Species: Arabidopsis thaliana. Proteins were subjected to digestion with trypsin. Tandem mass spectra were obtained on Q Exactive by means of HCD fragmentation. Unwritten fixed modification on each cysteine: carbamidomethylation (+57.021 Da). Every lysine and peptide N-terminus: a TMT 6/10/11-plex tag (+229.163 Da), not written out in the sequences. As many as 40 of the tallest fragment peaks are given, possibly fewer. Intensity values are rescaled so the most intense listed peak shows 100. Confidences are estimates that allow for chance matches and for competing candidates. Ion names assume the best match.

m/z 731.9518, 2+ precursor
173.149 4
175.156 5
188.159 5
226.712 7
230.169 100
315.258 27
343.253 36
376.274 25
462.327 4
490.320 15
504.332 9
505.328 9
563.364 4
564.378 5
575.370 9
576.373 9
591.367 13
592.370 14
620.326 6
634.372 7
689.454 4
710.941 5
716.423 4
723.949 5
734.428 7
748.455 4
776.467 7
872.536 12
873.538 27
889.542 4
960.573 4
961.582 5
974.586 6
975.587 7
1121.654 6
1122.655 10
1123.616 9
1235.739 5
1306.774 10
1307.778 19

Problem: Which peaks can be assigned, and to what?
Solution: y1 376.274, y2 504.332, y3 575.370, y6 872.536, b1 343.253, b2 490.320, b3 591.367, a1 315.258, a2 462.327, intact tag 230.169

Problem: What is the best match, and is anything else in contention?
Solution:
#1 LFTPSLAQK | 99%

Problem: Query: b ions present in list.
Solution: b1, b2 and b3.

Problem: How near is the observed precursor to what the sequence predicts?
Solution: The theoretical value, m/z 731.9553, yields a relative error of -4.8 ppm.

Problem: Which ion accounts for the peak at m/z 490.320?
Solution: The peak at m/z 490.320 is the ion b2, which here means the first 2 residues (LF), charge 1+.